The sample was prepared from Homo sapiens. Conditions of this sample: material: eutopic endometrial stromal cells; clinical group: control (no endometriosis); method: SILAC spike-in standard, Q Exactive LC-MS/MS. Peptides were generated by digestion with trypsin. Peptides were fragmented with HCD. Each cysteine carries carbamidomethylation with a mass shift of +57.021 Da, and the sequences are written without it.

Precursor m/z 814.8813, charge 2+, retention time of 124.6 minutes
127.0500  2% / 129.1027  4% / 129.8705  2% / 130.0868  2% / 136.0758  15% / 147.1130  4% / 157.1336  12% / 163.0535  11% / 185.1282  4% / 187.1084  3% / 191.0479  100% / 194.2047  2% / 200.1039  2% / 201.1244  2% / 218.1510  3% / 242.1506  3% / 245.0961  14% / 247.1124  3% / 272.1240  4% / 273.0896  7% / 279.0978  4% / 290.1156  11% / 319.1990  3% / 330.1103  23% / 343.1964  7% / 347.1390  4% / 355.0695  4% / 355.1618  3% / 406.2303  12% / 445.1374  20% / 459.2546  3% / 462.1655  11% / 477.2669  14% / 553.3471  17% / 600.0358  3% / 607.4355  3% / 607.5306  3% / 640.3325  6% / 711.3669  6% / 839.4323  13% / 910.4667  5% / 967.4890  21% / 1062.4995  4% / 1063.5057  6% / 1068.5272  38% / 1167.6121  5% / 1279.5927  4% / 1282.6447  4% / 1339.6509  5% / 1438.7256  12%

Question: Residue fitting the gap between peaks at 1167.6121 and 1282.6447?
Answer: The residue matching the gap of 115.0326 is aspartate (D), residue mass 115.0269.

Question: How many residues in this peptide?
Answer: Residues: 16.

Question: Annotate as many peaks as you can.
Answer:
b(1) 191.05
y(11) 1068.53
y(10) 967.49
imm Y 136.08
y(5) 477.27
y(8) 839.43
y(15) 1438.73
y(4) 406.23
b(4) 462.17
b(2) 290.12
a(1) 163.05
y(6) 640.33
y(7) 711.37
y(14) 1339.65
y(12) 1167.61
y(9) 910.47
VGD internal 272.12
b(3) 347.14
y(13) 1282.64
y(1)-H2O 129.10
y(1) 147.11
y(2) 218.15
y(5)-H2O 459.25
y(3) 319.20
AQ internal 200.10
y(2)-NH3 201.12
y(1)-NH3 130.09

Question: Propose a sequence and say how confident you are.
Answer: (+43.01)-M(+15.99)VGDVTGAQAYASTAK
Assignment confidence: 0.99
Next best: none close

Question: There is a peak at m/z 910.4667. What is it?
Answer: Ion: y(9). m/z: 910.4667. Corresponds to the last 9 residues (AQAYASTAK), charge 1+.

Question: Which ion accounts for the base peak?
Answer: The peak at m/z 191.0479 is assigned to b(1), which represents the first residue (M), charge 1+.

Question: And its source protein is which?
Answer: Interferon-induced transmembrane protein 2 (IFITM2, Q01629), residues 88 to 103 (other genes whose proteins hold it: 2).

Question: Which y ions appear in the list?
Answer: y1, y2, y3, y4, y5, y6, y7, y8, y9, y10, y11, y12, y13, y14 and y15.